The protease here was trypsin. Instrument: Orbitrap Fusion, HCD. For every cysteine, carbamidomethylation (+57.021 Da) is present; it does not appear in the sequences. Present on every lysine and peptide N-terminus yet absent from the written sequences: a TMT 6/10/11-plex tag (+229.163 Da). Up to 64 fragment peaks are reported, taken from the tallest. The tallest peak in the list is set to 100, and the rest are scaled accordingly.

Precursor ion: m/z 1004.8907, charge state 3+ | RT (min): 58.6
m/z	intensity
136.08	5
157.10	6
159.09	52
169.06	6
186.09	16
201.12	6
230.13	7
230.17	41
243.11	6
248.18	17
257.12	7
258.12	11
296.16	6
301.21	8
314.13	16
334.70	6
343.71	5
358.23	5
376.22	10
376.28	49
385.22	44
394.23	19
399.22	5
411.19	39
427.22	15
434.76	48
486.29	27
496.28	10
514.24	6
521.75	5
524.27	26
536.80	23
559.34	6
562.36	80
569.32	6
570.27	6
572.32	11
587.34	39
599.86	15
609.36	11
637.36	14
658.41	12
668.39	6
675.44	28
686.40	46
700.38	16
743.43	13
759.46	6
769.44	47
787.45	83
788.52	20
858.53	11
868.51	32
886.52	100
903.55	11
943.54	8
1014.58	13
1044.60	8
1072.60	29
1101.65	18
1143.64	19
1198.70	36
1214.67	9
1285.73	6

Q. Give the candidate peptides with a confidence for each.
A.
- AGQTVTVWAANAGVTASPPTDLIWK	0.99

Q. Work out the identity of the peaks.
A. 376.28 = y1 +K, 562.36 = y2 +W, 675.44 = y3 +I, 788.52 = y4 +L, 903.55 = y5 +D, 1101.65 = y7 +PT, 1198.70 = y8 +P, 599.86 = y8^2, 1285.73 = y9 +S, 301.21 = b1 +A, 358.23 = b2 +G, 486.29 = b3 +Q, 587.34 = b4 +T, 686.40 = b5 +V, 787.45 = b6 +T, 886.52 = b7 +V, 1072.60 = b8 +W, 1143.64 = b9 +A, 1214.67 = b10 +A, 658.41 = y3-NH3, 569.32 = b4-H2O, 668.39 = b5-H2O, 769.44 = b6-H2O, 868.51 = b7-H2O, 559.34 = a4, 759.46 = a6, 858.53 = a7, 1044.60 = a8, 157.10 = GV internal, 186.09 = GQ internal, 201.12 = TV internal, 230.13 = WA-CO internal, 243.11 = NAG internal, 257.12 = AAN internal, 258.12 = WA internal, 296.16 = PPT internal, 314.13 = PTD internal, 411.19 = PPTD internal, 427.22 = PTDL internal, 524.27 = PPTDL internal, 637.36 = PPTDLI internal, 159.09 = imm(W), 230.17 = whole tag

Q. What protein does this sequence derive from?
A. Lamin-B1 (Lmnb1, P70615), residues 492 to 516.

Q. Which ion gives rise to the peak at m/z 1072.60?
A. m/z 1072.60 is identified as b8, representing the first 8 residues (AGQTVTVW), charge 1+.